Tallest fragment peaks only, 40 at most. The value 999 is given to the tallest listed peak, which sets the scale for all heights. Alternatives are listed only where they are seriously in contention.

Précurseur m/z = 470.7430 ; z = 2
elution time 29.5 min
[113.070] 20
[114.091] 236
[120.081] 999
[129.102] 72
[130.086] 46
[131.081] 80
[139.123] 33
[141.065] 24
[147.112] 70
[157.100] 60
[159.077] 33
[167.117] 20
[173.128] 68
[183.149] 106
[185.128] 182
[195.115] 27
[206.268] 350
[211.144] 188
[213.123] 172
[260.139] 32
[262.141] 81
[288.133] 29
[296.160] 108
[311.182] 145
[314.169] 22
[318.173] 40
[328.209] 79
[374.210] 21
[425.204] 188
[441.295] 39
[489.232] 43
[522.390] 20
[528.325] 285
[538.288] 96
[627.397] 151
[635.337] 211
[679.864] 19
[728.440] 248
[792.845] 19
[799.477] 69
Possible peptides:
- GTFPLYDK 99%
Elemental formula: C45H65N9O13 | Bond coverage: 6 of 7 | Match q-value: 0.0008 | Protein: Vitamin B12-dependent ribonucleoside-diphosphate reductase (rnr, E7FHX6) | Measured neutral mass: 939.471 Da
Identified fragments: F immonium at 120.081 | y1-H2O at 129.102 | y1-NH3 at 130.086 | a2 at 131.081 | b2-H2O at 141.065 | y1 at 147.112 | b2 at 159.077 | int PL-CO at 183.149 | int PL at 211.144 | y2 at 262.141 | b3-H2O at 288.133 | y5++ at 318.173 | int PLY at 374.210 | y3 at 425.204 | int PLYD at 489.232 | y4 at 538.288 | y5 at 635.337

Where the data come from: The sample analysed here came from Pyrococcus furiosus. Sample conditions: strain: HisOnly; material: His-tag affinity eluate from cell lysate; genotype: plasmid expressing 6xHis-tag only; treatment: pulldown bait: His-tag only (control); time: 12 hours growth; medium: half-strength SME with yeast extract, peptone, pyruvate; setting: 95 °C, anaerobic. enzyme=trypsin. Data were collected on Q Exactive HF.